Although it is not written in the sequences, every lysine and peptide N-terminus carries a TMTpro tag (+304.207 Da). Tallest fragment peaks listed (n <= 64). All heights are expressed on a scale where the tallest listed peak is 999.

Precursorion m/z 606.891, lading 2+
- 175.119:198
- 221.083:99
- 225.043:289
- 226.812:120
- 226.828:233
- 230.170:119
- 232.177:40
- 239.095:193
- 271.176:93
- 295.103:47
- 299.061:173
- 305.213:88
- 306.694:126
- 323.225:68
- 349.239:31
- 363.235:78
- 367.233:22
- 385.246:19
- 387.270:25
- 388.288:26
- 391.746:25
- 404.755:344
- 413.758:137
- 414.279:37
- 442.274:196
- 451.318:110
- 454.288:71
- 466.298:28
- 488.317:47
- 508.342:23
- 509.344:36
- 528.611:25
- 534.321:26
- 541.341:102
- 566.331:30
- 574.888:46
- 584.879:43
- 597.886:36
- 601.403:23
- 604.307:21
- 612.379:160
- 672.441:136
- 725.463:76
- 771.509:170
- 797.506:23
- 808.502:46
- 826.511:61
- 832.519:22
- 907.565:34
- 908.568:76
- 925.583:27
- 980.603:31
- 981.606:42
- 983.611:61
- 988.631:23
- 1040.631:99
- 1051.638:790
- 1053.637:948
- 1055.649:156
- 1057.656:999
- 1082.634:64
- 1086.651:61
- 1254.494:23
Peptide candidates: {"HVAITVLR": "80%", "HVALTVLR": "15%"}
Neutral mass: 1211.767 Da
Fragment matches, assuming the first: y1 = 175.119; y2-NH3 = 271.176; intact tag = 305.213; b4^2 = 363.235; internal VAIT = 385.246; y3 = 387.270; b5-H2O^2 = 404.755; b5^2 = 413.758; a1 = 414.279; b1 = 442.274; b6-H2O^2 = 454.288; y4 = 488.317; b2 = 541.341; parent-H2O^2 = 597.886; y5 = 601.403; b3 = 612.379; y6 = 672.441; b4 = 725.463; y7 = 771.509; b5-H2O = 808.502; b5 = 826.511; b6-H2O = 907.565; b6 = 925.583

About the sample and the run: Cleavage enzyme: trypsin. These spectra were measured on Orbitrap Fusion Lumos.